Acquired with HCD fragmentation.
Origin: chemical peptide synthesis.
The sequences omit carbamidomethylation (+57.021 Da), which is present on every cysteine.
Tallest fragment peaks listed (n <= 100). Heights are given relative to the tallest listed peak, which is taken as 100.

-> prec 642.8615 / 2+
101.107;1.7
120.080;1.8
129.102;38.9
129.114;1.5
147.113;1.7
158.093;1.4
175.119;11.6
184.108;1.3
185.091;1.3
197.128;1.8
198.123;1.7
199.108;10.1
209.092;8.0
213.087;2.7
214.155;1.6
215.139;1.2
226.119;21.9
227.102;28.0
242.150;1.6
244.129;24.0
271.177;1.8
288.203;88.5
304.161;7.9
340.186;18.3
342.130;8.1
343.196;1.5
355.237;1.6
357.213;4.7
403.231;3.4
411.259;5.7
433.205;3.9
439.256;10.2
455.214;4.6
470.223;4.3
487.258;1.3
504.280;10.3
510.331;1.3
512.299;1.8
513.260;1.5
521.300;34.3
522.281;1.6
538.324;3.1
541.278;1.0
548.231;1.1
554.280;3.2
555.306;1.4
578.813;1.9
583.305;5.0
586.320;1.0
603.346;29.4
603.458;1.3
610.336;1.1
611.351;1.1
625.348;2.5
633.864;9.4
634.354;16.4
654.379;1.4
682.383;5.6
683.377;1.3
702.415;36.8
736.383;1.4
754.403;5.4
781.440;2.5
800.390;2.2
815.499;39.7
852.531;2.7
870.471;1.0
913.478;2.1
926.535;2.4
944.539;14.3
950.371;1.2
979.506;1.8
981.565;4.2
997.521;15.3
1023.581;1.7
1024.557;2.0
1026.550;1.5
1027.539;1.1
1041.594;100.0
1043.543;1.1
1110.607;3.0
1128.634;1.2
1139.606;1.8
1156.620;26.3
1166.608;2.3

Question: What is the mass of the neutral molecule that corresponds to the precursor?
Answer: 1283.708 Da; that is (m/z − 1.00728) times 2.

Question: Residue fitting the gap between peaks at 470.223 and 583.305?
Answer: The gap comes to 113.082. The residue that fits is leucine or isoleucine (L/I), residue mass 113.084.

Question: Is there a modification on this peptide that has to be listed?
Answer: None.

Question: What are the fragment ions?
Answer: y9 1041.594; y2 288.203; y7 815.499; y6 702.415; y9(2+) 521.300; y5 603.346; b2-17 227.102; y10 1156.620; b2 244.129; b2-18 226.119; int(PEL) 340.186; parent-17(2+) 634.354; b9 997.521; y8 944.539; y1 175.119; y4 504.280; int(PELV) 439.256; int(DPE) 342.130; b6 682.383; b5 583.305; int(DPEL) 455.214; b4 470.223; y3 403.231; int(PELVV) 538.324; b10 1110.607; int(DP) 213.087; b7 781.440; y8-18 926.535; y10(2+) 578.813; b9-18 979.506; y2-17 271.177; y9-18(2+) 512.299; y9-18 1023.581; a1 101.107; imm. R 129.114; y6-17(2+) 343.196; y1-17 158.093; a6 654.379; int(DP-28) 185.091; y5-17 586.320

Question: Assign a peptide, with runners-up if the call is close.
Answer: KDPELVVTDLR
Confidence: 0.99
Also possible: none